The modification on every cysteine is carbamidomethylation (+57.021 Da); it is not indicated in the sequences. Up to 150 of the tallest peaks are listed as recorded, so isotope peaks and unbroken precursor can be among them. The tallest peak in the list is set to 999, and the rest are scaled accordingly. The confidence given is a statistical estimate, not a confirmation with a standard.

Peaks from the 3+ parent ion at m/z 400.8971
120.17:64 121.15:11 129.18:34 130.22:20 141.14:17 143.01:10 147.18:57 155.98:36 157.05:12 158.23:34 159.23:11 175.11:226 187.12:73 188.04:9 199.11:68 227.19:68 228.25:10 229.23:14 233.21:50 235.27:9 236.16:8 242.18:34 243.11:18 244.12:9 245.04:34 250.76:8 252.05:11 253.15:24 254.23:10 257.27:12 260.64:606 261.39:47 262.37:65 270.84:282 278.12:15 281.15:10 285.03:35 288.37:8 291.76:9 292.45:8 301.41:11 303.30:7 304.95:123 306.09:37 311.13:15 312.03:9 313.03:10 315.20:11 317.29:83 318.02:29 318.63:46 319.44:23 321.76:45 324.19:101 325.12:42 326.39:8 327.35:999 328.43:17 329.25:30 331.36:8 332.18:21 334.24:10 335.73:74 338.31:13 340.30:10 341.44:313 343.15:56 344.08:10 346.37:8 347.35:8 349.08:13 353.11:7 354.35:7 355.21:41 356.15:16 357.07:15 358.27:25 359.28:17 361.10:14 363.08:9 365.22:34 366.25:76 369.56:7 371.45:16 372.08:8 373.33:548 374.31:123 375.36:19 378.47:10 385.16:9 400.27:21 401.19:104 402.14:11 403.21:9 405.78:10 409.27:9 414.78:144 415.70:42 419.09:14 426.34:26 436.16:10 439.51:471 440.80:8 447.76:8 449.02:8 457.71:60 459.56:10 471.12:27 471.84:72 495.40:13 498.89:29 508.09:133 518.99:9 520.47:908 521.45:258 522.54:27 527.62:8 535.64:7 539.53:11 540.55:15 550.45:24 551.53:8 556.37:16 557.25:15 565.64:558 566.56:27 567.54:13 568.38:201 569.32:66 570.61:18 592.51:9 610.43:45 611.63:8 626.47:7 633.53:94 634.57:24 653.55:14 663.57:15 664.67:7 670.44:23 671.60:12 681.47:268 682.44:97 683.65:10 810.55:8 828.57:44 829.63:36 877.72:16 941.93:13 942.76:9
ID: ADHPFLFLIK (0.99)
PTMs: none
Theoretical neutral mass: 1199.6703 Da
Explained intensity: 56%
Bonds covered: 7 of 9
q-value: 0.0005
Observed mass: 1199.669 Da
Order not fixed by the main ion series: P4-F5
Interpreted peaks:
147.18  y1
373.33  y3
520.47  y4
260.64  y4(2+)
633.53  y5
317.29  y5(2+)
439.51  y7(2+)
508.09  y8(2+)
565.64  y9(2+)
187.12  b2
324.19  b3
568.38  b5
681.47  b6
341.44  b6(2+)
828.57  b7
414.78  b7(2+)
129.18  y1-18
120.17  Imm-F
374.31  y3 M+1
521.45  y4 M+1
569.32  b5 M+1
634.57  y5 M+1
682.44  b6 M+1

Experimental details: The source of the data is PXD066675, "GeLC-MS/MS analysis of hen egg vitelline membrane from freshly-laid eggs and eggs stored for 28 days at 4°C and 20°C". Sample species: Gallus gallus. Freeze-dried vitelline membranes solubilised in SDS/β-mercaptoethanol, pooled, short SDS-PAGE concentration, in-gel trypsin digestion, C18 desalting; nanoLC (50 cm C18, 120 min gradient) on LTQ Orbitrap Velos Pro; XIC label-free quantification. Recorded for this sample: strain: Lohmann Tradition laying hens; material: egg vitelline membrane; time: 28 days storage; treatment: storage at 20 °C. Proteins were digested with trypsin. The instrument used was LTQ Orbitrap Velos. Fragments were measured at unit resolution, so match them within 0.5 m/z.